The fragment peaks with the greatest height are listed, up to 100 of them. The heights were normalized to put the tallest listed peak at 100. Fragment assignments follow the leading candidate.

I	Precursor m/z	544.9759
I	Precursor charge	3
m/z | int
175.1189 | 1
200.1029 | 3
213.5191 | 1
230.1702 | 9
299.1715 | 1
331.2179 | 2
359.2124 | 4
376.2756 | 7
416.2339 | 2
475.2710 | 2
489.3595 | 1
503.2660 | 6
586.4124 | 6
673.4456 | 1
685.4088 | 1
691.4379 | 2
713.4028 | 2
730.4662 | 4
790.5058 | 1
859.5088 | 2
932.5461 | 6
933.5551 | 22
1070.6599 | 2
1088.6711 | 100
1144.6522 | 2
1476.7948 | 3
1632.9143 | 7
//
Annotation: y(1)+ 175.1189, y(8)+ 1144.6522, prec+ 1632.9143, whole tag 230.1702
Putative IDs:
- [TMT6plex]-C[Carbamidomethyl]VPGEVEK[TMT6plex]TR: 0.60
- none of these: 0.40
Precursor neutral mass: 1631.906 Da

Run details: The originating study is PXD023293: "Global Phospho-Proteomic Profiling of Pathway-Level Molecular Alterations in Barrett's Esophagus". Sample source (organism): Homo sapiens. Sample conditions: material: esophageal biopsy; multiplexed: Barrett's esophagus, paired adjacent normal and non-Barrett's control biopsies. Protease for the digest: trypsin. MS used: Q Exactive HF-X. Fragment m/z values are singly charged equivalents where a charge could be assigned, and as recorded otherwise.